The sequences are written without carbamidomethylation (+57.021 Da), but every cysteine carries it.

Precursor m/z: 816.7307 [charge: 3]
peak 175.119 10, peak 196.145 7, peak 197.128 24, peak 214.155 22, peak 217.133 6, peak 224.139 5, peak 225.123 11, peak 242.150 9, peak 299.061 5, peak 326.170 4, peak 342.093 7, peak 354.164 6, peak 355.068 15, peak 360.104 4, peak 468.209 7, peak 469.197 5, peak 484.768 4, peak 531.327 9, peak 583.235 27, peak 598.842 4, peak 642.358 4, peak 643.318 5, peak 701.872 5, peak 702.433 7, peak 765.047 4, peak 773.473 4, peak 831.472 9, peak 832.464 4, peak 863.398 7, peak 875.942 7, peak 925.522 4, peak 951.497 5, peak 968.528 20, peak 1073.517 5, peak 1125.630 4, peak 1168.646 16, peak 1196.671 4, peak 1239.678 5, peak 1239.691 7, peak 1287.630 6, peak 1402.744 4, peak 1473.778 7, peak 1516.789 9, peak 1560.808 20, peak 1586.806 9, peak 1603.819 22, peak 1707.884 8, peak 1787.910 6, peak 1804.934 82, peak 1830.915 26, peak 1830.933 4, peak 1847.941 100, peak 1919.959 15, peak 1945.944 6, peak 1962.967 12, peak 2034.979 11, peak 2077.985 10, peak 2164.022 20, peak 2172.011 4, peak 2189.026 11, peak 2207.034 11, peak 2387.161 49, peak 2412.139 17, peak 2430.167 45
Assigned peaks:
ion	m/z
y1 +R	175.119
y5	531.327
y6 +K[+43.0058]	702.433
y7 +E	831.472
y8 +H	968.528
y8^2	484.768
y10 +SL	1168.646
y11 +A	1239.678
y12 +Y	1402.744
y12^2	701.872
y13 +N	1516.789
y14 +S	1603.819
y15^2 +F	875.942
y16 +P	1847.941
y17 +D	1962.967
y18 +D	2077.985
y19 +E	2207.034
b2 +QL	242.150
y8-NH3	951.497
y14-NH3	1586.806
y16-NH3	1830.915
y17-NH3	1945.944
y19-H2O	2189.026
b2-H2O	224.139
b2-NH3	225.123
b3-NH3	354.164
b4-H2O	468.209
b4-NH3	469.197
b5-H2O	583.235
a2	214.155
EDD-H2O internal	342.093
EDD internal	360.104
Possible peptides: {"QLEDDPFSNYASLHEK[+43.0058]GSIVR": "90%"}
PTMs: carbamylation on K16
Elemental formula: C106H162N30O37
Calculated monoisotopic mass: 2447.1717 Da
Explained intensity: 51%
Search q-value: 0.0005
Protein match: Small ribosomal subunit protein bS1 (rpsA, Q9HZ71)
Measured neutral mass: 2447.170 Da

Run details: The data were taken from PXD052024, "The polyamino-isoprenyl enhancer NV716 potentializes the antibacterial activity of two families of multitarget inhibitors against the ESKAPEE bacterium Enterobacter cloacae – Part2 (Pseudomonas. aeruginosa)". Biological source: Pseudomonas aeruginosa BWHPSA046. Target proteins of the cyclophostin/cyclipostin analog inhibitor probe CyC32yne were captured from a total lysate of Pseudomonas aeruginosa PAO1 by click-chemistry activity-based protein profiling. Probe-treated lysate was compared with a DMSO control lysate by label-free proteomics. Sample conditions: strain: PAO1; material: total cell lysate; extract: streptavidin enrichment of desthiobiotin-clicked proteins. Peptides were produced with trypsin as the protease. Recorded on Q Exactive Plus. Fragment m/z values are singly charged equivalents where a charge could be assigned, and as recorded otherwise.